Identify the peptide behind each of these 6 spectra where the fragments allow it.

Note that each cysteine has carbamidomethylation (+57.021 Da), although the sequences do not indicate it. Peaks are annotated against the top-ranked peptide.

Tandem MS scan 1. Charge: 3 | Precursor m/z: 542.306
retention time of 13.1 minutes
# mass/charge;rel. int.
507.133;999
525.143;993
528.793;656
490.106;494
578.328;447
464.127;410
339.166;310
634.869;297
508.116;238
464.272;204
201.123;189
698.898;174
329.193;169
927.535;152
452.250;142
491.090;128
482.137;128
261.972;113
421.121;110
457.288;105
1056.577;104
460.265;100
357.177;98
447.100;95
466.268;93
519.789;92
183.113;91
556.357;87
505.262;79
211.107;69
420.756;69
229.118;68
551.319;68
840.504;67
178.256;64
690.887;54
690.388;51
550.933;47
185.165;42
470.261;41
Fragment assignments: 578.328 y11^2+ | 698.898 y13^2+ | 466.268 y13^3+ | 229.118 b2 | 470.261 b4 | 690.388 y13-17^2+ | 211.107 b2-18 | 452.250 b4-18 | 201.123 a2 | 690.887 y13-17^2+ iso1
Leading candidate: Q[Deamidated]VIQTPLADSLPVSR
P(correct): 30%
Measured neutral mass: 1623.896 Da

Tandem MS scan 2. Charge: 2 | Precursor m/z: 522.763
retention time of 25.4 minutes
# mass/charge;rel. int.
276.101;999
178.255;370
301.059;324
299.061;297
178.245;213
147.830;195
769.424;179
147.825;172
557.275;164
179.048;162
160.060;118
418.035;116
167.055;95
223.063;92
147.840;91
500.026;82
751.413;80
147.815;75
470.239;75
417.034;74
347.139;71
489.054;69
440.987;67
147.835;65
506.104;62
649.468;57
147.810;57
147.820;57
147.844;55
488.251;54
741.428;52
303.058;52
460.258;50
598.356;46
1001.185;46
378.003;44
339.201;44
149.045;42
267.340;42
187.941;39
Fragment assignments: 179.048 y1 | 276.101 y2 | 347.139 y3 | 557.275 y5 | 488.251 b5 | 769.424 b8 | 470.239 b5-18 | 751.413 b8-18 | 460.258 a5 | 741.428 a8
Leading candidate: GPSVFPLAPC
P(correct): 80%
Measured neutral mass: 1043.511 Da

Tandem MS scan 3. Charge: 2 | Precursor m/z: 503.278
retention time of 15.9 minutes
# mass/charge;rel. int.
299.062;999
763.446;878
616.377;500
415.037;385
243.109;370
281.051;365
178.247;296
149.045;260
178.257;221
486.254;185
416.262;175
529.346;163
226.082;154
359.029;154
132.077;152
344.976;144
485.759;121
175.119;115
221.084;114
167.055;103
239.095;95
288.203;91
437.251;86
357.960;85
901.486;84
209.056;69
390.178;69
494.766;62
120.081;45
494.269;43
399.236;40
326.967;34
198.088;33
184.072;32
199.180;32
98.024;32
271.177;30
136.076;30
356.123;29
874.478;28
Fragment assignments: none made
Leading candidate: no confident match
Measured neutral mass: 1004.541 Da

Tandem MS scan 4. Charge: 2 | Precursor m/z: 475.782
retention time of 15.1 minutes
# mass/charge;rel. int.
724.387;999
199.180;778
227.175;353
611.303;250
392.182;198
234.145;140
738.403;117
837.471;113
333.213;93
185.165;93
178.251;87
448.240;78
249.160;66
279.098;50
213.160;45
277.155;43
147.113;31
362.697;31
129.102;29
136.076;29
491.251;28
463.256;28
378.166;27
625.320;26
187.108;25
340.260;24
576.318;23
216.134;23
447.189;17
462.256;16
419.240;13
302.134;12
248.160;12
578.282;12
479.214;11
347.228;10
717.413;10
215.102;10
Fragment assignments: 147.113 y1 | 234.145 y2 | 625.320 y5 | 724.387 y6 | 362.697 y6^2+ | 837.471 y7 | 419.240 y7^2+ | 227.175 b2 | 717.413 b6 | 129.102 y1-18 | 216.134 y2-18 | 199.180 a2 | 185.165 internal LV-28 | 213.160 internal LV | 279.098 internal DY | 392.182 internal LDY | 479.214 internal LDYS | 491.251 internal VLDY | 136.076 immonium Y
Leading candidate: LLVLDYSK
P(correct): 95%
Protein: Carbamoyl-phosphate synthase [ammonia], mitochondrial (CPS1, P31327); Protein positions: 131-138; Measured neutral mass: 949.549 Da; Residues the ladder does not order: L4-Y6

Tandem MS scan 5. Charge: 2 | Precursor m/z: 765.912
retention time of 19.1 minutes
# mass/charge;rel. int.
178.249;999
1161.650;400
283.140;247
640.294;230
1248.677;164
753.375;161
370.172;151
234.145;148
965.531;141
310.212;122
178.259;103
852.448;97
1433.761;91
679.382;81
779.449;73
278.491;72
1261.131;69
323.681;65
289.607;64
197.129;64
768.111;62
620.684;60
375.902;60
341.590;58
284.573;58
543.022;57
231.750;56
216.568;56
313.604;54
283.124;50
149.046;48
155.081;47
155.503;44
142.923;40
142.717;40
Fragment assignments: 234.145 y2 | 640.294 y5 | 753.375 y6 | 852.448 y7 | 965.531 y8 | 1161.650 y10 | 1248.677 y11 | 1433.761 y13 | 155.081 b2 | 283.140 b3 | 370.172 b4 | 679.382 b7 | 197.129 internal PV | 310.212 internal PVL
Leading candidate: PGQSPVLVIYQDSK
P(correct): 99%
Protein: Immunoglobulin lambda variable 3-1 (IGLV3-1, P01715); Protein positions: 58-71; Measured neutral mass: 1529.809 Da; Residues the ladder does not order: P5-V6, Y10-D12, S13-K14

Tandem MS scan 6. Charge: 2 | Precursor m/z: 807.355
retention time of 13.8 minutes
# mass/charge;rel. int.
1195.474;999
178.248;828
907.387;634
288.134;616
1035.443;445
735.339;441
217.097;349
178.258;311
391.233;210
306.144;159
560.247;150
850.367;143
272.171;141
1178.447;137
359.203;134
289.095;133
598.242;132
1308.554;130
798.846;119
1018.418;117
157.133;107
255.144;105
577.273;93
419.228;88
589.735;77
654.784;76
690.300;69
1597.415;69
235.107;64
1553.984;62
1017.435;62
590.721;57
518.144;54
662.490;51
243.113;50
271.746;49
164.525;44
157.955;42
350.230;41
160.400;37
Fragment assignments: 272.171 y2 | 359.203 y3 | 577.273 y4 | 735.339 y6 | 850.367 y7 | 907.387 y8 | 1035.443 y9 | 1195.474 y10 | 598.242 y10^2+ | 1308.554 y11 | 654.784 y11^2+ | 690.300 y12^2+ | 235.107 b2 | 306.144 b3 | 419.228 b4 | 255.144 y2-17 | 560.247 y4-17 | 1017.435 y9-18 | 1018.418 y9-17 | 1178.447 y10-17 | 217.097 b2-18 | 288.134 b3-18 | 391.233 a4 | 798.846 parent-17^2+ | 289.095 internal CQ
Leading candidate: FSAICQGDGTW[Dioxidation]SPR
P(correct): 90%
Protein: C4b-binding protein alpha chain (C4BPA, P04003); Protein positions: 405-418; Measured neutral mass: 1612.695 Da; Residues the ladder does not order: F1-S2, G9-T10, P13-R14

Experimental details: The sample derives from Homo sapiens. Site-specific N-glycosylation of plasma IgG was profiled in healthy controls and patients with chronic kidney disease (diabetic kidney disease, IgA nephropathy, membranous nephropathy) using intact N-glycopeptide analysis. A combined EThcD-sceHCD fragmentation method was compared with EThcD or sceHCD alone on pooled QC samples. Cleavage enzyme: trypsin. The instrument was Orbitrap Fusion Lumos, and the fragmentation method was HCD.